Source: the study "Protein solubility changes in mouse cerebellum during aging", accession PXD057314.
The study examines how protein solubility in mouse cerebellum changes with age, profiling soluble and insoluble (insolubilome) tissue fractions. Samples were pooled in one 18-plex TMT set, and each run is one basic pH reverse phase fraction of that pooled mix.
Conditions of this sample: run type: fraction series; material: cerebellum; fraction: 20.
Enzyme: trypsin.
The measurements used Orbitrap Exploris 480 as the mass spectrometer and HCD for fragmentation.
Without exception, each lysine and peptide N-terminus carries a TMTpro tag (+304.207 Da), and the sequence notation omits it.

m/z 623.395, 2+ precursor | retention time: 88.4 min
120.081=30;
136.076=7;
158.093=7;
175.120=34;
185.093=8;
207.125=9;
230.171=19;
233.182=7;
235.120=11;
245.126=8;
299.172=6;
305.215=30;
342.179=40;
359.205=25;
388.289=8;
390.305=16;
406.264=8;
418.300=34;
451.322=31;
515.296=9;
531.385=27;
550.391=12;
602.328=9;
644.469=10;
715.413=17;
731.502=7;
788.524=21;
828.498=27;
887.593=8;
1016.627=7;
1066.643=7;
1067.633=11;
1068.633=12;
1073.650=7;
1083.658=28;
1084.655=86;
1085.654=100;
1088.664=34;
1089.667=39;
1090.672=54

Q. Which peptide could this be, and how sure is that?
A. IIISGVPSR (90%)

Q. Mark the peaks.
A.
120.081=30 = ?;
136.076=7 = ?;
158.093=7 = y1-NH3;
175.120=34 = y1;
185.093=8 = ?;
207.125=9 = ?;
230.171=19 = ?;
233.182=7 = ?;
235.120=11 = ?;
245.126=8 = y2-NH3;
299.172=6 = ?;
305.215=30 = cleaved tag;
342.179=40 = y3-NH3;
359.205=25 = y3;
388.289=8 = ?;
390.305=16 = a1;
406.264=8 = ?;
418.300=34 = b1;
451.322=31 = ?;
515.296=9 = y5;
531.385=27 = b2;
550.391=12 = ?;
602.328=9 = y6;
644.469=10 = b3;
715.413=17 = y7;
731.502=7 = b4;
788.524=21 = b5;
828.498=27 = y8;
887.593=8 = b6;
1016.627=7 = ?;
1066.643=7 = ?;
1067.633=11 = ?;
1068.633=12 = ?;
1073.650=7 = ?;
1083.658=28 = ?;
1084.655=86 = ?;
1085.654=100 = ?;
1088.664=34 = ?;
1089.667=39 = ?;
1090.672=54 = ?

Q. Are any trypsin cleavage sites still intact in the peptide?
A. Missed cleavages: none.

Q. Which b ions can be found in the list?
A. b1, b2, b3, b4, b5 and b6.

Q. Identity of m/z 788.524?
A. m/z 788.524, ion b5, the first 5 residues (IIISG), charge 1+.